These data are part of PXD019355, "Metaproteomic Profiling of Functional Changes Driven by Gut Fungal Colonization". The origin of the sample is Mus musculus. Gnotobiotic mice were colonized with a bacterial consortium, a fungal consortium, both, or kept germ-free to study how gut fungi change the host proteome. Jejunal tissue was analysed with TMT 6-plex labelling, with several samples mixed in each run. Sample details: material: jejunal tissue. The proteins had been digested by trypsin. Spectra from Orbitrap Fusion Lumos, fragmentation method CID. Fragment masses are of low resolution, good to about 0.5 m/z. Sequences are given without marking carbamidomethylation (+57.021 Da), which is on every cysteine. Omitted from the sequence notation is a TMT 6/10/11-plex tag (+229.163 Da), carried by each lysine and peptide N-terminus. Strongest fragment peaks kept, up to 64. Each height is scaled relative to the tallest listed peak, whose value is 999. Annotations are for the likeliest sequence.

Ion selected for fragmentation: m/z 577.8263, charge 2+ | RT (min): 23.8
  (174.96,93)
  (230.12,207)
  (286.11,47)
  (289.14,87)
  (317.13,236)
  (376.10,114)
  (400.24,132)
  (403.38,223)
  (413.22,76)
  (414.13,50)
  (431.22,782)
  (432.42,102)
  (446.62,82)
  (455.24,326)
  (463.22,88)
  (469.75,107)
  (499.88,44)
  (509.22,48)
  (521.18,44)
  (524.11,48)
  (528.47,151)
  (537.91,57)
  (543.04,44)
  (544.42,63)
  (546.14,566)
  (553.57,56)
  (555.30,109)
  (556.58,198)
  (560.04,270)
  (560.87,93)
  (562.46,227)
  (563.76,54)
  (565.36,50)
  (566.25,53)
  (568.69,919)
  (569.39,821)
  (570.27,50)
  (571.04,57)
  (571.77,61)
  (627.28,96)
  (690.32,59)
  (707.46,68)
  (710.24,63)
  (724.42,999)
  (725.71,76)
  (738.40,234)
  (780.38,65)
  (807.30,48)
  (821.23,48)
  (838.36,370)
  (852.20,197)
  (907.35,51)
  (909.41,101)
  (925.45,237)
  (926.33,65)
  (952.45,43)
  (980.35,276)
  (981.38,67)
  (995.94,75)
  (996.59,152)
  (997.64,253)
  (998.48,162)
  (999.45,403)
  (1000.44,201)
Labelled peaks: 174.96 is y1 +R; 627.28 is y6; 724.42 is y7 +P; 838.36 is y8 +N; 317.13 is b1 +S; 431.22 is b2 +N; 528.47 is b3 +P; 738.40 is b5 +PL; 852.20 is b6 +N; 909.41 is b7 +G; 980.35 is b8 +A; 286.11 is y3-NH3; 400.24 is y4-NH3; 707.46 is y7-NH3; 413.22 is b2-H2O; 289.14 is a1; 403.38 is a2; 952.45 is a8; 568.69 is precursor-H2O++; 432.42 is b2 M+1; 981.38 is b8 M+1
Best match: SNPPLNGAR
Certainty: high
Could also be: n/a
Mods: only the fixed ones | Calculated monoisotopic mass: 1153.6407 Da | Mass error: -2.3 ppm | Matched intensity: 47% | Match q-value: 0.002 | Protein match: Aspartate aminotransferase, mitochondrial (Got2, P05202) | Protein's organism: Mus musculus | Observed mass: 1153.638 Da | Specificity: one end was not made by the enzyme | Order taken from the database: P4-L5